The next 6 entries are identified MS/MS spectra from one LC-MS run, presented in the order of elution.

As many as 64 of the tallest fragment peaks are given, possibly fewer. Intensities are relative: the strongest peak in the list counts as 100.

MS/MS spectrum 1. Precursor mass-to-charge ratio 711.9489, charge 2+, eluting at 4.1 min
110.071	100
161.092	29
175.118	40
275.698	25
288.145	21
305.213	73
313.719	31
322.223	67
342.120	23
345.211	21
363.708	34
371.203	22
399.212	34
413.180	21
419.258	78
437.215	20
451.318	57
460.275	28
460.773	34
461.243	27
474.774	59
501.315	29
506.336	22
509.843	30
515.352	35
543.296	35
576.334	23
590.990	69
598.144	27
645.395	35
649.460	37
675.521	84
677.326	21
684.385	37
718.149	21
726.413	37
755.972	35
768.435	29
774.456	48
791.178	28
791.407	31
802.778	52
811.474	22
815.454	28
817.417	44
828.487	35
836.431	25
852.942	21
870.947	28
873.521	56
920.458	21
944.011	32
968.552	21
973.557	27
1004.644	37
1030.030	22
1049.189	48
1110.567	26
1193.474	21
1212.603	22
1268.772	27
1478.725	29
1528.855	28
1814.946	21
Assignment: [TMTpro]-NINQVVK[TMTpro] - strong, 85%
Intensity explained: 17%; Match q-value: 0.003; Protein match: Trafficking kinesin-binding protein 1 (TRAK1, Q9UPV9)
Fragment assignments: 305.213 = cleaved tag | 419.258 = b1 | 451.318 = y1 | 649.460 = y3 | 774.456 = b4 | 873.521 = b5 | 1004.644 = y6

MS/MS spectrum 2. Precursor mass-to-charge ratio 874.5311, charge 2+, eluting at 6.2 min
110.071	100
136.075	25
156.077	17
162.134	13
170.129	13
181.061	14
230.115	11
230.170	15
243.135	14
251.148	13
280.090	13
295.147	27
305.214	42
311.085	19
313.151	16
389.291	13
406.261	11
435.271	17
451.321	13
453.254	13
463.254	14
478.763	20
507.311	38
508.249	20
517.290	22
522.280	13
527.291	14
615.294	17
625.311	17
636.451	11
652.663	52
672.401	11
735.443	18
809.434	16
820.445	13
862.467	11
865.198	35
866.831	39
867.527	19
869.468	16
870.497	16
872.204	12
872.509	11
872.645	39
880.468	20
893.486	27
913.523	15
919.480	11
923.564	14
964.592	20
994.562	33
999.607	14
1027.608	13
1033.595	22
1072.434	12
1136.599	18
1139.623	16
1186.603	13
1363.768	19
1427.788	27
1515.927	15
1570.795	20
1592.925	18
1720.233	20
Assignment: [TMTpro]-TGAHLELSLAK[TMTpro] - strong, 90%
Intensity explained: 16%; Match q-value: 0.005; Protein match: Vigilin (HDLBP, Q00341)
Fragment assignments: 110.071 = imm(H) | 305.214 = cleaved tag | 406.261 = b1 | 451.321 = y1 | 913.523 = b6 | 964.592 = y6

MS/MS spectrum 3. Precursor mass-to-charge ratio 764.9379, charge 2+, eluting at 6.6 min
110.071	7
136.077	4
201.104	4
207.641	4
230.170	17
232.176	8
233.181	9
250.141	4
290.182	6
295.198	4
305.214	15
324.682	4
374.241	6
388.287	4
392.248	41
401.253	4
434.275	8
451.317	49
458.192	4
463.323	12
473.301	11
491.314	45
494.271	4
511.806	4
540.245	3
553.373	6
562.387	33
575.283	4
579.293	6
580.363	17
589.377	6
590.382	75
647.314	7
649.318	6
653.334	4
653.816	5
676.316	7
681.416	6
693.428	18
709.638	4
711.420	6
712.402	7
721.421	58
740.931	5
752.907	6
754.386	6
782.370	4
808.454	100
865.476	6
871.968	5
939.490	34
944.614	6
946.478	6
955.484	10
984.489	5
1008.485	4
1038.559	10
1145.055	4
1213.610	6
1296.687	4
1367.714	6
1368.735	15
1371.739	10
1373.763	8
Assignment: [TMTpro]-SVVMPMEK[TMTpro] - very strong, 99%
Intensity explained: 64%; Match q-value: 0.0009; Protein match: Rab GTPase-binding effector protein 1 (RABEP1, Q15276)
Fragment assignments: 305.214 = cleaved tag | 392.248 = b1 | 451.317 = y1 | 463.323 = a2 | 473.301 = b2-H2O | 491.314 = b2 | 562.387 = a3 | 580.363 = y2 | 590.382 = b3 | 693.428 = a4 | 721.421 = b4 | 808.454 = y4 | 939.490 = y5 | 1038.559 = y6

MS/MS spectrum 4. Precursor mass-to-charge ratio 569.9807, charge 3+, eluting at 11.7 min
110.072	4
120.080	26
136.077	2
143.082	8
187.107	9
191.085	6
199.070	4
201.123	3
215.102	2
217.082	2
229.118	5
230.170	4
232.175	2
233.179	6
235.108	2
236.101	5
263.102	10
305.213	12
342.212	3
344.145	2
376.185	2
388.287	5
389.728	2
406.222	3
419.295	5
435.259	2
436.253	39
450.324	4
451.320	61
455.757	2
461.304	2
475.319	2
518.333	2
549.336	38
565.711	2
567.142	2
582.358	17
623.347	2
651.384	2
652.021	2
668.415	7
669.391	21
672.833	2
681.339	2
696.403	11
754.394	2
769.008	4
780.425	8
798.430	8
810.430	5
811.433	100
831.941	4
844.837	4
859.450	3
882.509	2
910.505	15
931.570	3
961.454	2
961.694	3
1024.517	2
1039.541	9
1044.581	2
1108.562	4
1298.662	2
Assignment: [TMTpro]-MIFDVESMK[TMTpro] - very strong, 99%
Intensity explained: 78%; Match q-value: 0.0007; Protein match: Poly [ADP-ribose] polymerase 1 (PARP1, P09874)
Fragment assignments: 120.080 = imm(F) | 187.107 = internal-DV-CO | 199.070 = internal-ES-H2O | 201.123 = internal-VE-CO | 215.102 = internal-DV | 217.082 = internal-ES | 229.118 = internal-VE | 235.108 = internal-FD-CO | 263.102 = internal-FD | 305.213 = cleaved tag | 344.145 = internal-DVE | 376.185 = internal-IFD | 436.253 = b1 | 451.320 = y1 | 549.336 = b2 | 582.358 = y2 | 651.384 = y3-H2O | 668.415 = a3 | 669.391 = y3 | 696.403 = b3 | 780.425 = y4-H2O | 798.430 = y4 | 811.433 = b4 | 882.509 = a5 | 910.505 = b5 | 1039.541 = b6 | 1108.562 = b7-H2O

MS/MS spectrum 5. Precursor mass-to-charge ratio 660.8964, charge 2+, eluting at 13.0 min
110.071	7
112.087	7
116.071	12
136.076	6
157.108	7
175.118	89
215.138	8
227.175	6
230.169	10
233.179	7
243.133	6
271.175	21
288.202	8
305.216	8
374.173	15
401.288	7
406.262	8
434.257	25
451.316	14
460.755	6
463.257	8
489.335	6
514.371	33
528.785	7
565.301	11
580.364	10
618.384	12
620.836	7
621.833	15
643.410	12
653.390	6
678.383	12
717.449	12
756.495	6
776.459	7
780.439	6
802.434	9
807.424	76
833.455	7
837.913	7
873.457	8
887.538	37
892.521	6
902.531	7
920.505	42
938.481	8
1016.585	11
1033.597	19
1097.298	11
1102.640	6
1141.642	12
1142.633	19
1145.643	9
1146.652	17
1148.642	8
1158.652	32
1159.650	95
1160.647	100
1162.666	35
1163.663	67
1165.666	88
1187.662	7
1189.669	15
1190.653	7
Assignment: [TMTpro]-EMLELLIR - very strong, 99%
Intensity explained: 37%; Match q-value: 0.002; Protein match: Oligophrenin-1 (OPHN1, O60890)
Fragment assignments: 112.087 = imm(R-NH3) | 157.108 = y1-H2O | 175.118 = y1 | 271.175 = y2-NH3 | 288.202 = y2 | 305.216 = cleaved tag | 374.173 = internal-MLE | 401.288 = y3 | 406.262 = a1 | 434.257 = b1 | 514.371 = y4 | 565.301 = b2 | 643.410 = y5 | 678.383 = b3 | 756.495 = y6 | 807.424 = b4 | 887.538 = y7 | 920.505 = b5 | 1033.597 = b6

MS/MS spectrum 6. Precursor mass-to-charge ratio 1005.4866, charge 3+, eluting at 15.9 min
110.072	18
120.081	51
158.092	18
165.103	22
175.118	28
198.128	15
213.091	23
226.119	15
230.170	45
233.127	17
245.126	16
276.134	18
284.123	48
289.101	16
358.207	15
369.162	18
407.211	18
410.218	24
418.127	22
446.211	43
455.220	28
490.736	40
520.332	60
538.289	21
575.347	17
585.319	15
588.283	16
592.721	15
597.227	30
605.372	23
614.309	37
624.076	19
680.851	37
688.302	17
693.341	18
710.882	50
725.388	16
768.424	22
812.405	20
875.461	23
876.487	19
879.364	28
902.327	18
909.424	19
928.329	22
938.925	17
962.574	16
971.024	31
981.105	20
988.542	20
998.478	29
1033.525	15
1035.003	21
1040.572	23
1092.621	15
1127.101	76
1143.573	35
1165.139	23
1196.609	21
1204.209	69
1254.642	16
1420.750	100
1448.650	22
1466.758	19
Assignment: [TMTpro]-EDGSFSAFGNYDPSGSTWLSAFVLR - strong, 90%
Intensity explained: 22%; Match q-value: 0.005; Protein match: CD109 antigen (CD109, Q6YHK3)
Fragment assignments: 120.081 = imm(F) | 158.092 = y1-NH3 | 175.118 = y1 | 276.134 = internal-AFG | 605.372 = y5 | 693.341 = b4 | 710.882 = y13²⁺ | 909.424 = b6-H2O | 998.478 = b7 | 1092.621 = y9 | 1420.750 = y13

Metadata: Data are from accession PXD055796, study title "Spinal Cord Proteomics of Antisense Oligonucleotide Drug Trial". Sampled organism(s): Homo sapiens. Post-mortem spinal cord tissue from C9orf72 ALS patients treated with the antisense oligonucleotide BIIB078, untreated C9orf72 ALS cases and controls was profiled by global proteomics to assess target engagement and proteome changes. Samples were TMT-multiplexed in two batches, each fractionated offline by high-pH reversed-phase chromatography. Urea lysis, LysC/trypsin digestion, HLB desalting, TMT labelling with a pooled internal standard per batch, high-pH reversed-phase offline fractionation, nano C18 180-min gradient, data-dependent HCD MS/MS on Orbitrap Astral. Sample details: run type: fraction series; material: spinal cord tissue; extract: high-pH reversed-phase peptide fraction; fraction: 06. Proteolysis was carried out with trypsin. MS2 spectra: HCD, acquired on Orbitrap Astral.